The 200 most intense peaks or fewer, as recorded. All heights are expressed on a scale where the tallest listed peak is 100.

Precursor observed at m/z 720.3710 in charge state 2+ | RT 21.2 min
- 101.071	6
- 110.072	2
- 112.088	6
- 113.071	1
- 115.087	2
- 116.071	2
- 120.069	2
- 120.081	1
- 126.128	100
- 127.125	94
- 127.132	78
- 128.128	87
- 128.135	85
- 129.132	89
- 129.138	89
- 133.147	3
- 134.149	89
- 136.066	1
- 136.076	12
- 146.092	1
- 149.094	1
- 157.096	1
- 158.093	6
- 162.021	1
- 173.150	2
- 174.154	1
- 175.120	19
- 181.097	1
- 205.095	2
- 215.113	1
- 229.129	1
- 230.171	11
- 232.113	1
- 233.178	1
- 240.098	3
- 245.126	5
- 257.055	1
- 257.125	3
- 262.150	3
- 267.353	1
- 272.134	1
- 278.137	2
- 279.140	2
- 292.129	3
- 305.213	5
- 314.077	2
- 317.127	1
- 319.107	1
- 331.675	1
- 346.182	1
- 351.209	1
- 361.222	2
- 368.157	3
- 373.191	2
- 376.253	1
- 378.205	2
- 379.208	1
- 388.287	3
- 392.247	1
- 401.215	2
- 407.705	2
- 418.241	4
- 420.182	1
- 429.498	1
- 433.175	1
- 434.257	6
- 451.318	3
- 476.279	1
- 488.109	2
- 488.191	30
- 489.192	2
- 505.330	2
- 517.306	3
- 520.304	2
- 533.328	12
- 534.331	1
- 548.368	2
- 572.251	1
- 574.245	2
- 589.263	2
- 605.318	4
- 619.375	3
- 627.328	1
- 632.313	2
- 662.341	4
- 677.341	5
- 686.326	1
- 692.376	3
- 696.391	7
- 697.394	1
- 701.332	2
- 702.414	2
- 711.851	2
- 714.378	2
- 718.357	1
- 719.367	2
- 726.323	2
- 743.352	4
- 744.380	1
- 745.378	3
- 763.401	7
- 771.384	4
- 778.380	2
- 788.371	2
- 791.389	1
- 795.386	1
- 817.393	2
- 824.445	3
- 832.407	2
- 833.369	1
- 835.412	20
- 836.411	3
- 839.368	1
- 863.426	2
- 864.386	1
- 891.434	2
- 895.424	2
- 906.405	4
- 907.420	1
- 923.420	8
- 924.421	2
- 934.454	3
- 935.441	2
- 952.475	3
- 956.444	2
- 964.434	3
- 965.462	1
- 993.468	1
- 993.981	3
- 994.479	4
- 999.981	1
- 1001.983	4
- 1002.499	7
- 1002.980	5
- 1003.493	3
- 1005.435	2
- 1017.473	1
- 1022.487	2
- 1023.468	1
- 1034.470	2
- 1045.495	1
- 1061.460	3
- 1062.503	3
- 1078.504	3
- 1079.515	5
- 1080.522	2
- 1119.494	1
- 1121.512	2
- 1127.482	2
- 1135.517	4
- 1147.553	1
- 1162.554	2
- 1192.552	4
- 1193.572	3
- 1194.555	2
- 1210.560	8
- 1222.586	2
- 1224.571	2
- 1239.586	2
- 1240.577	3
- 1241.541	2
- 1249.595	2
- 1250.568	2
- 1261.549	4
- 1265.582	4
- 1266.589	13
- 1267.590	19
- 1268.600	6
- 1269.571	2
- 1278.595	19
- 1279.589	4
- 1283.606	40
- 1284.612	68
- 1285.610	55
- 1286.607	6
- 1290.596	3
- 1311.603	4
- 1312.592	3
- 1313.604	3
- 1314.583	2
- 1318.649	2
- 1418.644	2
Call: (+304.21)-GNEGTC(+57.02)VGVSR (confidence 99%)
Modifications: a TMTpro tag on the N-terminus and carbamidomethylation on C6; Calculated monoisotopic mass: 1438.7159 Da; Mass error: +8.0 ppm; Backbone bonds with an ion: 10 of 10; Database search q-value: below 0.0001; From protein: HECT-type E3 ubiquitin transferase (Herc1, E9PZP8); Position in protein: 2082-2092; Protein's organism: Mus musculus; Order taken from the database: none
Peak assignments: 112.088 imm R-NH3, 126.128 reporter, 127.125 reporter, 127.132 reporter, 128.128 reporter, 128.135 reporter, 129.132 reporter, 129.138 reporter, 133.147 reporter, 134.149 reporter, 158.093 y1-NH3, 175.120 y1, 245.126 y2-NH3, 262.150 y2, 305.213 intact tag, 317.127 internal-C(+57.02)VG, 319.107 internal-GTC(+57.02), 361.222 y3, 401.215 y4-NH3, 418.241 y4, 476.279 b2, 517.306 y5, 605.318 b3, 662.341 b4, 677.341 y6, 711.851 precursor-NH3++, 745.378 b5-H2O, 763.401 b5, 778.380 y7, 817.393 y8-H2O, 835.412 y8, 836.411 y8 13C, 895.424 a6, 906.405 b6-NH3, 923.420 b6, 924.421 b6 13C, 964.434 y9, 1022.487 b7, 1061.460 y10-NH3, 1062.503 b8-NH3, 1078.504 y10, 1079.515 b8, 1080.522 b8 13C

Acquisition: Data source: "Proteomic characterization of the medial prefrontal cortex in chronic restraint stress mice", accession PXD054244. Taxon: Mus musculus. Conditions of this sample: material: medial prefrontal cortex. Digested with trypsin. Mass spectrometer: Orbitrap Fusion Lumos.